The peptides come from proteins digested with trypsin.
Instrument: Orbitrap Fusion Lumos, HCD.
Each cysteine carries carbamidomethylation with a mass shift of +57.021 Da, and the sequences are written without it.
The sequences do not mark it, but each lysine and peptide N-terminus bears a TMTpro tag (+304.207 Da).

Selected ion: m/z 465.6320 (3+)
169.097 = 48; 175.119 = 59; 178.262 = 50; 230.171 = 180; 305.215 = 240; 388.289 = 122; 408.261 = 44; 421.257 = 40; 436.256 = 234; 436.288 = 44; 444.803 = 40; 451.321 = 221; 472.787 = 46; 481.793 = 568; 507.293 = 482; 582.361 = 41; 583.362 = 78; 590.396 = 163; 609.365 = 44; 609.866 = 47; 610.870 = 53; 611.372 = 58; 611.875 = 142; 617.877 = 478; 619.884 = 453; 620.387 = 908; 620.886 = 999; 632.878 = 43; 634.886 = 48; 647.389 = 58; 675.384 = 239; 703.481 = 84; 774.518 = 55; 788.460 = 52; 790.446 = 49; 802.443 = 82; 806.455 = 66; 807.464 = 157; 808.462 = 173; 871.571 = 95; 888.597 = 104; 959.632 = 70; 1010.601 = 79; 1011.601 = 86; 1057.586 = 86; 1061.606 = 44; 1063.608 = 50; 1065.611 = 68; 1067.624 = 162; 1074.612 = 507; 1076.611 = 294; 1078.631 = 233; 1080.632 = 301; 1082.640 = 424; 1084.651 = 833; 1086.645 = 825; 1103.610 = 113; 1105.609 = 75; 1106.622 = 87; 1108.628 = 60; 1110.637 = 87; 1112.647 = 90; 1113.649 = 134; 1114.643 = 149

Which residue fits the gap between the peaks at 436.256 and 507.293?
Difference 71.037, in line with alanine (A) (residue mass 71.037).

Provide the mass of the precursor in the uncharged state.
First m/z − 1.00728, then × 3: 1393.874 Da.

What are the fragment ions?
451.32,y1
888.60,y5
444.80,y5²⁺
959.63,y6
436.26,b1
507.29,b2
675.38,b4
788.46,b5
472.79,b6²⁺
590.40,y2-NH3
703.48,y3-NH3
774.52,y4-NH3
871.57,y5-NH3
436.29,y5-NH3²⁺
408.26,a1
647.39,a4
305.22,intact tag

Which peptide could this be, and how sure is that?
MAPALRK
Confidence: firm, 99%

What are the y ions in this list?
y1, y5 and y6.

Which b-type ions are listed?
b1, b2, b4, b5 and b6.

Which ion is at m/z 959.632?
The ion observed at m/z 959.632 is y6. It represents the last 6 residues (APALRK), charge 1+.

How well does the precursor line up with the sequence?
Compared with the calculated m/z (465.6314), the error amounts to +1.2 ppm.